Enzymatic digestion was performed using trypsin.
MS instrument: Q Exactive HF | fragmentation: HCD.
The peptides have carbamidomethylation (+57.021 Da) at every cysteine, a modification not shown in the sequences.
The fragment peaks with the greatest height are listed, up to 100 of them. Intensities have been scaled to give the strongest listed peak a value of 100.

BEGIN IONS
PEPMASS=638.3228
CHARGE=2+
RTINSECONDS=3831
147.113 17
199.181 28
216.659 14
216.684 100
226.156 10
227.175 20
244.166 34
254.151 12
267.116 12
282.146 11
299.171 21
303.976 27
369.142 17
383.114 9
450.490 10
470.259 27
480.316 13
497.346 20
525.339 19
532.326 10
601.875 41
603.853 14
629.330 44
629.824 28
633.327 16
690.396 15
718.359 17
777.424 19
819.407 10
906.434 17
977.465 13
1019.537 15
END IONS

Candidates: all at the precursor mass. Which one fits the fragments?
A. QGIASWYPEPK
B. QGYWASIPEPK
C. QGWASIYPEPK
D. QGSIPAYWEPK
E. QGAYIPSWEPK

Select A (QGIASWYPEPK).

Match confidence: confident, 99%
Assignments: 147.113 y1 +K; 244.166 y2 +P; 470.259 y4 +PE; 633.327 y5 +Y; 819.407 y6 +W; 906.434 y7 +S; 977.465 y8 +A; 299.171 b3 +QGI; 226.156 y2-H2O; 282.146 b3-NH3